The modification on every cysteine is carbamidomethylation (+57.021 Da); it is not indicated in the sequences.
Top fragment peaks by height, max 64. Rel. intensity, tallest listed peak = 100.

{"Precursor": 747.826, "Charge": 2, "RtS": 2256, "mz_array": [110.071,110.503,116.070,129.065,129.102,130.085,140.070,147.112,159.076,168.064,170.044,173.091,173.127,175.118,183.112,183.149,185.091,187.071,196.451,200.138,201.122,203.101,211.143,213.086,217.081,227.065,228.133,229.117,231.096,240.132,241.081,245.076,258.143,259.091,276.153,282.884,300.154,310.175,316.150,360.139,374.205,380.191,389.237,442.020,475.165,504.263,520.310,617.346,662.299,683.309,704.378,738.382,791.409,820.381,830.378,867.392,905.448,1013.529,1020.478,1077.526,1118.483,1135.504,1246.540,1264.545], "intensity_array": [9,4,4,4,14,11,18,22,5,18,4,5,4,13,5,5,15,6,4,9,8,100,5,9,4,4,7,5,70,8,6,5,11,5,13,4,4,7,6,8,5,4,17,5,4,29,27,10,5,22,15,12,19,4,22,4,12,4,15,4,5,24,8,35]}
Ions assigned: 129.10: y1-H2O | 130.09: y1-NH3 | 147.11: y1 | 173.13: internal-SI-CO | 183.11: internal-SI-H2O | 201.12: internal-SI | 203.10: a2 | 213.09: b2-H2O | 217.08: internal-ED-CO | 227.07: internal-ED-H2O | 229.12: internal-ID | 231.10: b2 | 241.08: internal-EE-H2O | 245.08: internal-ED | 258.14: y2-H2O | 259.09: internal-EE | 276.15: y2 | 316.15: internal-SID | 360.14: b3 | 389.24: y3 | 475.17: b4 | 504.26: y4 | 617.35: y5 | 704.38: y6 | 791.41: y7 | 905.45: y8 | 1020.48: y9 | 1118.48: y10-NH3 | 1135.50: y10 | 1246.54: y11-H2O | 1264.55: y11
What it could be:
1) TEEDDNSSIDLEK | 0.99
Mods: none
Chemical formula: C59H95N15O30
Calculated monoisotopic mass: 1493.6369 Da
Matched intensity: 65%
Bond coverage: 11 of 12
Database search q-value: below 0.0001
Protein: Phosphatidylinositol 4-phosphate 3-kinase C2 domain-containing subunit alpha (PIK3C2A, A0A671YHS2)
Location: 552-564
Organism: Sparus aurata
Residues the ladder does not order: T1-E2

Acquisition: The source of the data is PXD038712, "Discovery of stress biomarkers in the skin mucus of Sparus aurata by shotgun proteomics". The sample originates from Sparus aurata. Sample details: material: skin mucus; treatment: hypoxia. Peptides were generated by digestion with trypsin. MS instrument: Q Exactive.